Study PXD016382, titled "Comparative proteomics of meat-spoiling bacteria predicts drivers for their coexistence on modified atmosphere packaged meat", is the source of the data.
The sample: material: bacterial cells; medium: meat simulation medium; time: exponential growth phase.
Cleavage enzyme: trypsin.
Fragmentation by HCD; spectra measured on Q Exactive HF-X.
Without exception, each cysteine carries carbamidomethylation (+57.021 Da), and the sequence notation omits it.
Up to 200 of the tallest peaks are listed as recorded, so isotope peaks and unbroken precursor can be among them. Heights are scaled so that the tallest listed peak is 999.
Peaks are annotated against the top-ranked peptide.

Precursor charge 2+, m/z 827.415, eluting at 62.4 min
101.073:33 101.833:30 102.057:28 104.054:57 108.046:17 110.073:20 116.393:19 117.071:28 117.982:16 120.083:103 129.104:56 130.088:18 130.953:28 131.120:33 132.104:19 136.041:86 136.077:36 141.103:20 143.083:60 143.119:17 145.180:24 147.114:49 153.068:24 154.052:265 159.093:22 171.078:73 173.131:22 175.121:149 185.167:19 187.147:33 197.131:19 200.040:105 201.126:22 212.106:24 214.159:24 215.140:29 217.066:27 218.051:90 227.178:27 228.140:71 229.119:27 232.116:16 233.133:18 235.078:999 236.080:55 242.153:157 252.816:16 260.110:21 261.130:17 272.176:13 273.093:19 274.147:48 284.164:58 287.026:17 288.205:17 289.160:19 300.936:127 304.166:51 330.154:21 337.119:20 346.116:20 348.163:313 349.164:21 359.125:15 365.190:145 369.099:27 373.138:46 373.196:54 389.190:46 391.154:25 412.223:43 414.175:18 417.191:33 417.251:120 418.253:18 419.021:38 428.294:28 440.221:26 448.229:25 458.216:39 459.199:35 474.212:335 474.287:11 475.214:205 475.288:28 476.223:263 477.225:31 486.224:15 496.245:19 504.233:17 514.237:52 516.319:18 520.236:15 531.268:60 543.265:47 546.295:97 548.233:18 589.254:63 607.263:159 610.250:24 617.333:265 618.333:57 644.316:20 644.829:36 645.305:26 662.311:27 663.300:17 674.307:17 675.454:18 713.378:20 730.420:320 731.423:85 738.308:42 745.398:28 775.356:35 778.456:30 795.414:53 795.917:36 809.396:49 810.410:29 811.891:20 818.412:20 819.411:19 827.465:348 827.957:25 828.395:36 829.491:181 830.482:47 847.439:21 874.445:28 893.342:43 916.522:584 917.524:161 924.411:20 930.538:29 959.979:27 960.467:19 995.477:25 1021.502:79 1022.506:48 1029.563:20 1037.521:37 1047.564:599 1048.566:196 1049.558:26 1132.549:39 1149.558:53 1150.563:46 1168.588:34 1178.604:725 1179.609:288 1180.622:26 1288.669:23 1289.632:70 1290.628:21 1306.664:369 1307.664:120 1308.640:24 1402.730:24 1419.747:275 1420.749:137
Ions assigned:
1047.564  y9
916.522  y8
730.420  y6
617.333  y5
1048.566  y9 M+1
829.491  y7
917.524  y8 M+1
607.263  b5
175.121  y1
417.251  y3
546.295  y4
731.423  y6 M+1
589.254  b5-H2O
618.333  y5 M+1
104.054  imm M
795.414  precursor-CH4SO(2+)
304.166  y2
543.265  b5-CH4SO
389.190  internal-M(+15.99)LQ
738.308  b6
795.917  precursor-CH4SO(2+) M+1
101.073  imm Q
102.057  imm E
818.412  precursor-H2O(2+)
924.411  b8
418.253  y3 M+1
674.307  b6-CH4SO
520.236  internal-LQM(+15.99)M
Candidate sequences: {"AM(+15.99)LQM(+15.99)MSVIAELER": "confident, 99%"}
Modifications: oxidation on M2 and oxidation on M5
Monoisotopic mass: 1652.7936 Da
Cleavages seen: 9 of 13
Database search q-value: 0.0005